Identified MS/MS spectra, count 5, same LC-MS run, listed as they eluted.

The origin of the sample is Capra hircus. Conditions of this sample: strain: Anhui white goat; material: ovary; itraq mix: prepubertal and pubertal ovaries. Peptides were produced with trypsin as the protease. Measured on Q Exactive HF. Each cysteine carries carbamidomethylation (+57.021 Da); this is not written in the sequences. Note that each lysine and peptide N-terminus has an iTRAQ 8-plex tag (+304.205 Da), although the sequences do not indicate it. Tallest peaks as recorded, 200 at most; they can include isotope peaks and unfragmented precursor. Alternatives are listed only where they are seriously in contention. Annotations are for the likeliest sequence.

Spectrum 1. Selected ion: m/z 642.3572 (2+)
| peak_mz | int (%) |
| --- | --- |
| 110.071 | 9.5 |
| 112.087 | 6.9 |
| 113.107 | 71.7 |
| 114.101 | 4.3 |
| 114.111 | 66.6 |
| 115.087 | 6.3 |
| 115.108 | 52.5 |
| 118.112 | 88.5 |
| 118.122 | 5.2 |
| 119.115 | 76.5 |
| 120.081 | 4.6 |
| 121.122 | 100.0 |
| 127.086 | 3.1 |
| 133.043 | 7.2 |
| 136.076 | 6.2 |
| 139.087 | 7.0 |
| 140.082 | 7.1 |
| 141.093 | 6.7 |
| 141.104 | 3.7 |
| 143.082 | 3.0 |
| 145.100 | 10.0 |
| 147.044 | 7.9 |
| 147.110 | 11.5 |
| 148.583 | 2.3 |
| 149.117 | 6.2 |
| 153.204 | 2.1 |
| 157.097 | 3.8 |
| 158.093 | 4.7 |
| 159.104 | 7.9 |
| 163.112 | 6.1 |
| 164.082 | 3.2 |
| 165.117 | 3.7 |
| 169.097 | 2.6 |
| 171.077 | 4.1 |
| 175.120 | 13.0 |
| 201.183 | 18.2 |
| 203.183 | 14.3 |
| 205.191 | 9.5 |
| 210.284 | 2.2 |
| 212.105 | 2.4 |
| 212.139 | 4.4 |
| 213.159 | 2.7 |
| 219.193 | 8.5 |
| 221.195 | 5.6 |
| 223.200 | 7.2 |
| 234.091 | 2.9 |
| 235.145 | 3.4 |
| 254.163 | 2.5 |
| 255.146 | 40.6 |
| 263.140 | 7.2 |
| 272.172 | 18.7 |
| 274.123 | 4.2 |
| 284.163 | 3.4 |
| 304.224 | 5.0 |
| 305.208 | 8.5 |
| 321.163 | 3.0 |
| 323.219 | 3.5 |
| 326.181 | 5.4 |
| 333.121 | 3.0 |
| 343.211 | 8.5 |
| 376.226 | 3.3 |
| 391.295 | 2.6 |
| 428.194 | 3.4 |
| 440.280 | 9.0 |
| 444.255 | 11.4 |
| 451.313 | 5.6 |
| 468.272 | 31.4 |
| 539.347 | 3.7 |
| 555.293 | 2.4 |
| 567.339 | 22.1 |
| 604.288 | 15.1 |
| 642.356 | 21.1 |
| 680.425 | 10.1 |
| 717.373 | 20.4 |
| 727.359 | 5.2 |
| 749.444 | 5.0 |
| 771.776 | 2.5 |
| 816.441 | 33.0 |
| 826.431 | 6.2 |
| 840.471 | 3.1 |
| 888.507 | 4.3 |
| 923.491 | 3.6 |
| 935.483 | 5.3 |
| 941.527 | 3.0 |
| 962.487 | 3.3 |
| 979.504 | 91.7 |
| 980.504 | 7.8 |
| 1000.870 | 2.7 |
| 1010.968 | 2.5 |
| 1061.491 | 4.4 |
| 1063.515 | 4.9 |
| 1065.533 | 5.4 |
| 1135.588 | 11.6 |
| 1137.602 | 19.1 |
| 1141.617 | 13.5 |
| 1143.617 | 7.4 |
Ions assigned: 175.120 y1 +R, 272.172 y2 +P, 343.211 y3 +A, 444.255 y4 +T, 604.288 y5 +C, 717.373 y6 +L, 816.441 y7 +V, 468.272 b1 +Y, 567.339 b2 +V, 680.425 b3 +L, 840.471 b4 +C, 158.093 y1-NH3, 254.163 y2-H2O, 255.146 y2-NH3, 326.181 y3-NH3, 923.491 b5-H2O, 440.280 a1, 539.347 a2, 642.356 p++, 333.121 internal CTA, 112.087 immonium R-NH3, 133.043 immonium C(cam), 136.076 immonium Y, 113.107 reporter, 114.101 reporter, 114.111 reporter, 115.108 reporter, 118.112 reporter, 118.122 reporter, 119.115 reporter, 121.122 reporter
Peptide call: YVLCTAPR
Estimated confidence: confident
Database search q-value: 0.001
Neutral mass: 1282.700 Da

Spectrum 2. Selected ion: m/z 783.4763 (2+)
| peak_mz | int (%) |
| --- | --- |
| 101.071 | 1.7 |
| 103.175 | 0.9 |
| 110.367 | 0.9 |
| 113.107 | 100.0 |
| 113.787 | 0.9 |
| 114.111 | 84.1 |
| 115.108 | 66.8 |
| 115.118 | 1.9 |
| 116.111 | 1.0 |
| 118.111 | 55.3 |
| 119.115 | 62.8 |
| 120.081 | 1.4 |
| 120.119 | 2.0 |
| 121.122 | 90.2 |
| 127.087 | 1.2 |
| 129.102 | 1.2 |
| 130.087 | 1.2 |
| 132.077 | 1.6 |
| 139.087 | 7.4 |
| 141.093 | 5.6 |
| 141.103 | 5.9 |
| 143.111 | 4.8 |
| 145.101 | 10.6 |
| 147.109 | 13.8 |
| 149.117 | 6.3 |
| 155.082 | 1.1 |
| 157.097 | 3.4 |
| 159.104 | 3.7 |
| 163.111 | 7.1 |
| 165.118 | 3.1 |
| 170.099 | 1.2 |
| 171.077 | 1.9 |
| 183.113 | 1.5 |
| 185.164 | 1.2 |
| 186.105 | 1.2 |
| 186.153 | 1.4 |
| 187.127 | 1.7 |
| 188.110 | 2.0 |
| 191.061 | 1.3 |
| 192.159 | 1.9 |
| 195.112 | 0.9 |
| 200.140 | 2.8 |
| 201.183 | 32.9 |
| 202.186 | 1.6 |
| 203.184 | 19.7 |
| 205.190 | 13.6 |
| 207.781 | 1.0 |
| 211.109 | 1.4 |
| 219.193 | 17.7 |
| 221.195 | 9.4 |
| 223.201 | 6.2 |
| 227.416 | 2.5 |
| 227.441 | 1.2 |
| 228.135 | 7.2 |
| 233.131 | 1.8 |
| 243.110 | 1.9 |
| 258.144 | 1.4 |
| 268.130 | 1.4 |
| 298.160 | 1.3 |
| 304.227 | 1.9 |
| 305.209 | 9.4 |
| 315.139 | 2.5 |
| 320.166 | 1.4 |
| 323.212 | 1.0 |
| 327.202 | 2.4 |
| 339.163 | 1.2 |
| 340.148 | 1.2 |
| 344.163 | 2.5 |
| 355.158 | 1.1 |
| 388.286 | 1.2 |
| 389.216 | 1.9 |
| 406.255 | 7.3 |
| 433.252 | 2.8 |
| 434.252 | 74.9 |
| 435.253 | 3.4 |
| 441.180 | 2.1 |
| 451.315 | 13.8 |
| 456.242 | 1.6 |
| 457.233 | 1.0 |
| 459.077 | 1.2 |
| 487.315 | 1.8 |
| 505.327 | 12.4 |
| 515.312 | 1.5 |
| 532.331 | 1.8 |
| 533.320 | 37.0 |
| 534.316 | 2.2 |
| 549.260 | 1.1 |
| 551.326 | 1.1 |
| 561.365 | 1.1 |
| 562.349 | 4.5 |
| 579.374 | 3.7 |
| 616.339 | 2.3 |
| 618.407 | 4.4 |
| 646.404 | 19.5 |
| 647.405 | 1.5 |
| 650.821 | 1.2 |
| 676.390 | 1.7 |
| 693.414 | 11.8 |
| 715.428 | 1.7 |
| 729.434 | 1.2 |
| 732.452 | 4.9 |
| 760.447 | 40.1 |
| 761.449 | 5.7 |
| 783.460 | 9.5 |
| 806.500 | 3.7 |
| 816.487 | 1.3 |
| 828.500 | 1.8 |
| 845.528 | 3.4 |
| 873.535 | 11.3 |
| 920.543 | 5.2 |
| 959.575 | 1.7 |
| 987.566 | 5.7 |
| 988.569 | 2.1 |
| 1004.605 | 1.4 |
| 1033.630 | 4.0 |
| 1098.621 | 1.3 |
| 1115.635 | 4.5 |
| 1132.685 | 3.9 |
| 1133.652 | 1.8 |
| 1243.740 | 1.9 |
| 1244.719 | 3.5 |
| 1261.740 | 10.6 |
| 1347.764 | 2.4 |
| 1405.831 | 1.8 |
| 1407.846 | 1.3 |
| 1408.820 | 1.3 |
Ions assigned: 451.315 y1 +K, 579.374 y2 +Q, 693.414 y3 +N, 806.500 y4 +I, 920.543 y5 +N, 1033.630 y6 +L, 1132.685 y7 +V, 434.252 b1 +E, 533.320 b2 +V, 646.404 b3 +L, 760.447 b4 +N, 873.535 b5 +I, 987.566 b6 +N, 1115.635 b7 +Q, 561.365 y2-H2O, 562.349 y2-NH3, 676.390 y3-NH3, 515.312 b2-H2O, 1098.621 b7-NH3, 406.255 a1, 505.327 a2, 618.407 a3, 732.452 a4, 959.575 a6, 200.140 internal LN-CO, 228.135 internal LN, 327.202 internal VLN, 101.071 immonium Q, 305.209 whole tag, 113.107 reporter, 114.111 reporter, 115.108 reporter, 115.118 reporter, 116.111 reporter, 118.111 reporter, 119.115 reporter, 120.119 reporter, 121.122 reporter, 435.253 b1 isotope, 647.405 b3 isotope, 761.449 b4 isotope, 988.569 b6 isotope
Peptide call: EVLNINQK
Estimated confidence: confident
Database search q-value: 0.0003
Neutral mass: 1564.938 Da

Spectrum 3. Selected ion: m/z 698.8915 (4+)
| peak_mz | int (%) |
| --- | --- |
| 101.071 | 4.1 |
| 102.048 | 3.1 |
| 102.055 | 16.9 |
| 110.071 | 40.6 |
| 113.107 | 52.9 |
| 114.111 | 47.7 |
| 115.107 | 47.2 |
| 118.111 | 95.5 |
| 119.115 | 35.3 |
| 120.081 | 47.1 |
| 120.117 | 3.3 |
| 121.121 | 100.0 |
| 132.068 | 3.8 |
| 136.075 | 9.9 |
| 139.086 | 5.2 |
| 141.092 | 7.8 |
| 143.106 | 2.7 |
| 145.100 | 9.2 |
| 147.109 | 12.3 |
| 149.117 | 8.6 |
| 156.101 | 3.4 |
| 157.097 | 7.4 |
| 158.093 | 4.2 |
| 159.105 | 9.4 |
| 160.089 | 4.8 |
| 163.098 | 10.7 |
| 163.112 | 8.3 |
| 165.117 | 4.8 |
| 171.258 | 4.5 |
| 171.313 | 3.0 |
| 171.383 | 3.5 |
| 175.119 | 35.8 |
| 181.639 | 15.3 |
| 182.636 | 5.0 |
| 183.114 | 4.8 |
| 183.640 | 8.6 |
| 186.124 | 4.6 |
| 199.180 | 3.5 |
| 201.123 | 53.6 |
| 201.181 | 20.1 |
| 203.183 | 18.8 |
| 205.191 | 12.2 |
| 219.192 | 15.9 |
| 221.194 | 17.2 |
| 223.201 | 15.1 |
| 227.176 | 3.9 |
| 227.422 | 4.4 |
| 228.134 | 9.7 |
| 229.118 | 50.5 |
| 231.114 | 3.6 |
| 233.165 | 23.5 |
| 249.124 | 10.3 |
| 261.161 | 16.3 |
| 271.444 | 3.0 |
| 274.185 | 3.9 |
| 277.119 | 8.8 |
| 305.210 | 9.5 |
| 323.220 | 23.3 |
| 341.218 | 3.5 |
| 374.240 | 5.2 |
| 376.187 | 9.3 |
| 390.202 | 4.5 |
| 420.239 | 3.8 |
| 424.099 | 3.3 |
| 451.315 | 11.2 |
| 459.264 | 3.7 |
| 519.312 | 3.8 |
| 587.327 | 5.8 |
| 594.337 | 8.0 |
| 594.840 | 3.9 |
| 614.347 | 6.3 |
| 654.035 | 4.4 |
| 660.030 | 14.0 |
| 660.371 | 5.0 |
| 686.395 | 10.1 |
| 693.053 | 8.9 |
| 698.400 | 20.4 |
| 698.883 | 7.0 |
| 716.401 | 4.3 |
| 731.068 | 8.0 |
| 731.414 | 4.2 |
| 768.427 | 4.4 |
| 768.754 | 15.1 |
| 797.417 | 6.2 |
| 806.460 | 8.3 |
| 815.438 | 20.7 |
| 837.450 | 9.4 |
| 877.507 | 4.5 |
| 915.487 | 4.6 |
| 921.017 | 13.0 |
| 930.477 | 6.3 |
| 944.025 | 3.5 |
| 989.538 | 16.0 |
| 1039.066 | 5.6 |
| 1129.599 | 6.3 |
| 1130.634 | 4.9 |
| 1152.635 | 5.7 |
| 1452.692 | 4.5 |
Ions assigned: 175.119 y1 +R, 274.185 y2 +V, 459.264 y4 +NA, 587.327 y5 +Q, 686.395 y6 +V, 815.438 y7 +E, 837.450 y12++, 158.093 y1-NH3, 716.401 y10-H2O++, 101.071 immonium Q, 102.055 immonium E, 110.071 immonium H, 113.107 reporter, 114.111 reporter, 115.107 reporter, 118.111 reporter, 119.115 reporter, 120.117 reporter, 121.121 reporter
Peptide call: VEFLLNVHSSKDEVQNAVR
Estimated confidence: confident
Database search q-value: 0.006
Neutral mass: 2791.537 Da

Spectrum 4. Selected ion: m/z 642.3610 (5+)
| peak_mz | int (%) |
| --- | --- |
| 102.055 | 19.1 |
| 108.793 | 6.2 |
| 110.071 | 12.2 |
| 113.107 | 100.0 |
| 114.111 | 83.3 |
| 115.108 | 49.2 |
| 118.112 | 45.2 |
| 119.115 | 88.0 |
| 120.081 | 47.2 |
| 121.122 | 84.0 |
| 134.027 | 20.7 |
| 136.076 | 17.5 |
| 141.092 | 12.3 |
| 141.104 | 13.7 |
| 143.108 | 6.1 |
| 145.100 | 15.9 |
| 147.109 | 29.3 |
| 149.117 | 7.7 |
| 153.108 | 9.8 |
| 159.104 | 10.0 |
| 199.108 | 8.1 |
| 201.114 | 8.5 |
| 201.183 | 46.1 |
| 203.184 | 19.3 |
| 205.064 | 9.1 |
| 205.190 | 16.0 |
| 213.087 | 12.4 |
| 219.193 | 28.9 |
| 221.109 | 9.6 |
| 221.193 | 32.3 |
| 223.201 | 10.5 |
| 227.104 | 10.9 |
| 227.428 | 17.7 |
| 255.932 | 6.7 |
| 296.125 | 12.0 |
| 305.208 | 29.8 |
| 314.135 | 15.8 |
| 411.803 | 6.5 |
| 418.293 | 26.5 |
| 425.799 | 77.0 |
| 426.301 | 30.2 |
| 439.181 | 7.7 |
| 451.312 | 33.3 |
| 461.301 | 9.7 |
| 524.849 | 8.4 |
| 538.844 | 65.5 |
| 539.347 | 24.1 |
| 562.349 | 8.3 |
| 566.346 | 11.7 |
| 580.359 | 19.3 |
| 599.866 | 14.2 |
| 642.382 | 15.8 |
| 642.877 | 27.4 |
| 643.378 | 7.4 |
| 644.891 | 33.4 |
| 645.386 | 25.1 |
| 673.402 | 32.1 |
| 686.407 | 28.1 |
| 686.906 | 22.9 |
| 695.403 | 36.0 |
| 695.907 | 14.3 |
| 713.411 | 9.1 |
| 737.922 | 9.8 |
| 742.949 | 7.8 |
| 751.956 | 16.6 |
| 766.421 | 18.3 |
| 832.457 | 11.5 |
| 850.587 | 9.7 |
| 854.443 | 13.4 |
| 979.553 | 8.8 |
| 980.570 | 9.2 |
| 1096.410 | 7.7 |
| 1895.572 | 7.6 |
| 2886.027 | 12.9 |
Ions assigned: 451.312 y1 +K, 580.359 y2 +E, 766.421 y4 +AD, 599.866 y5++ +K, 673.402 y6++ +F, 737.922 y7++ +E, 418.293 b1 +L, 850.587 b2 +K, 425.799 b2++, 538.844 b4++ +PE, 644.891 b6++ +PD, 695.403 b7++ +T, 751.956 b8++ +L, 562.349 y2-H2O, 686.407 b7-H2O++, 742.949 b8-H2O++, 199.108 internal PE-CO, 213.087 internal PD, 227.104 internal PE, 296.125 internal PDT-H2O, 314.135 internal PDT, 439.181 internal PEPD, 102.055 immonium E, 113.107 reporter, 114.111 reporter, 115.108 reporter, 118.112 reporter, 119.115 reporter, 121.122 reporter, 426.301 b2++ isotope, 539.347 b4++ isotope, 686.906 b7-H2O++ isotope, 695.907 b7++ isotope
Peptide call: LKPEPDTLCAEFKADEK
Estimated confidence: confident
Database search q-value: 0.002
Neutral mass: 3206.769 Da

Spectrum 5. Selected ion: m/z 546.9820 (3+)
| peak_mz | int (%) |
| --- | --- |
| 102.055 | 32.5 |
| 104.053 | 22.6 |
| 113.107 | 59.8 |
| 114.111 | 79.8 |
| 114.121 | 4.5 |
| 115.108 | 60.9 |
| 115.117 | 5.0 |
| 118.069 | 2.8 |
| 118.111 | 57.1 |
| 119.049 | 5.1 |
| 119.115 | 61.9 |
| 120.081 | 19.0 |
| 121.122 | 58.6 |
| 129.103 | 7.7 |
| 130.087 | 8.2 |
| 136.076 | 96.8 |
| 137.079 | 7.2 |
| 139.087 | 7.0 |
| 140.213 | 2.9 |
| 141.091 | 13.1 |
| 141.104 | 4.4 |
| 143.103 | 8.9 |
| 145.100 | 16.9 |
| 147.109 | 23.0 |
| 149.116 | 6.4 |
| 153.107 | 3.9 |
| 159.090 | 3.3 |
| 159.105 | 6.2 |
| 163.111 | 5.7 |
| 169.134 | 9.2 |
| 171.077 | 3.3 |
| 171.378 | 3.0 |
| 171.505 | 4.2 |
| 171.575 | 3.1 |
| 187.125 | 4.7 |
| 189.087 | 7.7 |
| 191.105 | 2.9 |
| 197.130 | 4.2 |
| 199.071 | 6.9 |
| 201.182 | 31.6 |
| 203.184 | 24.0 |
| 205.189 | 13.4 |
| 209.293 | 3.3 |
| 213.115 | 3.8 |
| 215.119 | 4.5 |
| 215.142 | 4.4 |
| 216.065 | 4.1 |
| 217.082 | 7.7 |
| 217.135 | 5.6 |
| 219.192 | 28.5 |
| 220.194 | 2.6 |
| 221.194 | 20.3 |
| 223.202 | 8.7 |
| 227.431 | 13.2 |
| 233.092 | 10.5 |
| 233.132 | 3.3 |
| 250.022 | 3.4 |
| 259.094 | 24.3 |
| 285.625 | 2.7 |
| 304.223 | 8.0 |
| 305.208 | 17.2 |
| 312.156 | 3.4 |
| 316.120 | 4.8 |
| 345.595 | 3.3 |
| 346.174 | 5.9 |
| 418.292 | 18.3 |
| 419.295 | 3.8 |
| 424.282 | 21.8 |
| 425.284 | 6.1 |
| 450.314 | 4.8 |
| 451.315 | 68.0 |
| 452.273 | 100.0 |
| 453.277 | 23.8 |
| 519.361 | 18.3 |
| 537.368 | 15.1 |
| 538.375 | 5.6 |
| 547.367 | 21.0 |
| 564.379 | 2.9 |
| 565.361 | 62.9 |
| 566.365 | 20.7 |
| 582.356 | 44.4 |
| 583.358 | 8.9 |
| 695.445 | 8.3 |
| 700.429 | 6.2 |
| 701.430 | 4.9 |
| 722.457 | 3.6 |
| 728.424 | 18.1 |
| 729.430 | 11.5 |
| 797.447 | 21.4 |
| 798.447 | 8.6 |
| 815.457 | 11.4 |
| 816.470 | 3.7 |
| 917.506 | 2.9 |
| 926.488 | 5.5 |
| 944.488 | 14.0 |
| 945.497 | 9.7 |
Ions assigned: 451.315 y1 +K, 582.356 y2 +M, 695.445 y3 +L, 452.273 b1 +F, 565.361 b2 +L, 728.424 b3 +Y, 815.457 b4 +S, 944.488 b5 +E, 797.447 b4-H2O, 926.488 b5-H2O, 424.282 a1, 537.368 a2, 700.429 a3, 189.087 internal SE-CO, 199.071 internal SE-H2O, 217.082 internal SE, 102.055 immonium E, 104.053 immonium M, 136.076 immonium Y, 305.208 whole tag, 113.107 reporter, 114.111 reporter, 114.121 reporter, 115.108 reporter, 115.117 reporter, 118.111 reporter, 119.115 reporter, 121.122 reporter, 137.079 immonium Y isotope, 425.284 a1 isotope, 453.277 b1 isotope, 538.375 a2 isotope, 566.365 b2 isotope, 583.358 y2 isotope, 701.430 a3 isotope, 729.430 b3 isotope, 798.447 b4-H2O isotope, 945.497 b5 isotope
Peptide call: FLYSELMK
Estimated confidence: confident
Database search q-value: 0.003
Neutral mass: 1637.924 Da